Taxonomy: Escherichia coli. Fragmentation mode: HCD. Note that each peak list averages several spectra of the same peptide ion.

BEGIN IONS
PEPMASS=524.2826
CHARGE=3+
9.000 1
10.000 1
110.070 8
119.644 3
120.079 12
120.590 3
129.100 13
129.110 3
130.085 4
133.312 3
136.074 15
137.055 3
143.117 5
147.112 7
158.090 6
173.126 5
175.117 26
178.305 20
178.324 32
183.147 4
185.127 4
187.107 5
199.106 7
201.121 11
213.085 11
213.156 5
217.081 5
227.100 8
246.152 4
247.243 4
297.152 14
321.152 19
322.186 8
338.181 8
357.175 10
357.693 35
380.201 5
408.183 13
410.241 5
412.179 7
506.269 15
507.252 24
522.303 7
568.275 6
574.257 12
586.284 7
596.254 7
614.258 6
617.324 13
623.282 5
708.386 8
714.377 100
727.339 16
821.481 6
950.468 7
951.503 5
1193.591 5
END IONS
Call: ISMAGNLGIPPELMK (0.90)
Explained intensity: 36%
Order not fixed by the main ion series: I1-S2, M3-N6, L7-I9, P11-M14
Identified fragments:
| m/z | ion |
|---|---|
| 714.377 | y_6 |
| 357.693 | y_6^2 |
| 727.339 | b_8-NH3 |
| 617.324 | y_5 |
| 129.100 | y_1-H2O |
| 574.257 | b_6 |
| 201.121 | b_2 |
| 147.112 | y_1 |
| 568.275 | PPELM internal |
| 173.126 | a_2 |
| 130.085 | y_1-NH3 |